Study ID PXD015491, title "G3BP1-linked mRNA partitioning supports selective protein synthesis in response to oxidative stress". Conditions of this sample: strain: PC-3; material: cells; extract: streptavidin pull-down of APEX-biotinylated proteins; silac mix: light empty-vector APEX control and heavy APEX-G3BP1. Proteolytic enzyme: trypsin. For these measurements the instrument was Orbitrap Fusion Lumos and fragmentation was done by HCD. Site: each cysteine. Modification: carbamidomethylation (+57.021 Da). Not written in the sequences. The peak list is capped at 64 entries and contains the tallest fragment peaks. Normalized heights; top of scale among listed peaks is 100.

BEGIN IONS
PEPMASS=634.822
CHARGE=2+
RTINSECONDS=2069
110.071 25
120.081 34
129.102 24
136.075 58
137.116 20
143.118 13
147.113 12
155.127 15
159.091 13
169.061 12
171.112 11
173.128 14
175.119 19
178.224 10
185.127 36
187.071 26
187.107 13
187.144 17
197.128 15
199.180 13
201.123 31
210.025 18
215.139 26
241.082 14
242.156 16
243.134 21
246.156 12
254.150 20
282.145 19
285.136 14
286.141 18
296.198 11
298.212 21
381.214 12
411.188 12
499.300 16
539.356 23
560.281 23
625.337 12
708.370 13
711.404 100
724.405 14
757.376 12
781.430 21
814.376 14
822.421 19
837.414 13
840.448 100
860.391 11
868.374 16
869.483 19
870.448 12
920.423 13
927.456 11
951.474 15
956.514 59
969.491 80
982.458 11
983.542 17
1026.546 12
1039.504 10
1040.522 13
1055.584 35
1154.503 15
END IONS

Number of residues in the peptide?
A total of 11 residues.

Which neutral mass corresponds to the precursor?
Mass (neutral) 1267.629 Da, computed as (m/z − 1.00728) × 2.

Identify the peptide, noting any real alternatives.
EGLEEGDQILR[+10.0083], high

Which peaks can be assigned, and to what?
185.127 → y1 +R[+10.0083]
298.212 → y2 +L
539.356 → y4 +QI
711.404 → y6 +GD
840.448 → y7 +E
969.491 → y8 +E
187.071 → b2 +EG
951.474 → y8-H2O
169.061 → b2-H2O
282.145 → b3-H2O
411.188 → b4-H2O

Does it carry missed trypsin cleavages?
It has none.